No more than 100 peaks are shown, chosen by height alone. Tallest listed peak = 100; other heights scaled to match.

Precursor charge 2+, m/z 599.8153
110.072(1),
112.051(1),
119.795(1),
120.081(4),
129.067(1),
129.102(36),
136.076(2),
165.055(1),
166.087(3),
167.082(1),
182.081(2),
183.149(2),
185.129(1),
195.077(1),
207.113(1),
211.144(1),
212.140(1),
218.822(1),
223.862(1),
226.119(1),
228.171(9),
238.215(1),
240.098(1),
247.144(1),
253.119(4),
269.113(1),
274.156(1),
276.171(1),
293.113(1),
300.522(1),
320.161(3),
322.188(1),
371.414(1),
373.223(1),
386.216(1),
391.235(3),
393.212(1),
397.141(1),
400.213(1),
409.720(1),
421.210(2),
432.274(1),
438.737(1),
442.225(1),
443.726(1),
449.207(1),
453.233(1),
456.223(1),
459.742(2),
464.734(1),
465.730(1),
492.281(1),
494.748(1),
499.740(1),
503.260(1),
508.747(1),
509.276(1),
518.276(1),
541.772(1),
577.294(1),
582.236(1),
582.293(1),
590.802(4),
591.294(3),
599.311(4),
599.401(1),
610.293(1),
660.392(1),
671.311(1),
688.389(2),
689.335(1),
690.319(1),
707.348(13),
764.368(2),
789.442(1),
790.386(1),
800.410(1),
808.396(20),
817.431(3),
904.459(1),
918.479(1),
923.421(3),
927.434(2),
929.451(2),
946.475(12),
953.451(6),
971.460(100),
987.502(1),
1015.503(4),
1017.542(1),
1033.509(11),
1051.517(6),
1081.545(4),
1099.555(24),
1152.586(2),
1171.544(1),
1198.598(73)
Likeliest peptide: VKYTPRGAGSY (high, 99%)
Mods: none
Chemical formula: C54H83N15O16
Monoisotopic mass: 1197.6142 Da
Error: +1.5 ppm
Bonds covered: 8 of 10
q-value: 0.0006
Protein: Filamin-A (FLNA, P21333)
Location: 836-846
Taxon: Homo sapiens
Precursor neutral mass: 1197.616 Da
Stretches of unproven order: G7-G9
Peak labels: internal-GA = 129.07, imm(Y) = 136.08, y1 = 182.08, b2-NH3 = 211.14, b2 = 228.17, y2 = 269.11, b6 2+ = 373.22, b3 = 391.24, internal-KYT = 393.21, b4 = 492.28, b10 2+ = 509.28, internal-YTPR = 518.28, y10-NH3 2+ = 541.77, y6 = 610.29, y7-H2O = 689.34, y7-NH3 = 690.32, y7 = 707.35, y8-H2O = 790.39, y8 = 808.40, y9-H2O = 953.45, y9 = 971.46, b10 = 1017.54, y10-H2O = 1081.55, y10 = 1099.56
Looks chimeric with: FKRQQEESF/2 at m/z 599.80, with y1 = 166.09, y2 = 253.12, b2 = 276.17, b3 = 432.27, b5 = 688.39, b6 = 817.43, y7 = 923.42, b7 = 946.48, b8 = 1033.51, y8 = 1051.52

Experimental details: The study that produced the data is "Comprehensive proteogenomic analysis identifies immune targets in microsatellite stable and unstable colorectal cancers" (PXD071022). The sample derives from Homo sapiens. Recorded for this sample: material: primary tumor tissue (colon); clinical group: colorectal adenocarcinoma; extract: HLA class I peptides (W6/32 immunoprecipitation). Protease treatment was omitted before the peptides were measured. These spectra were measured on Orbitrap Ascend.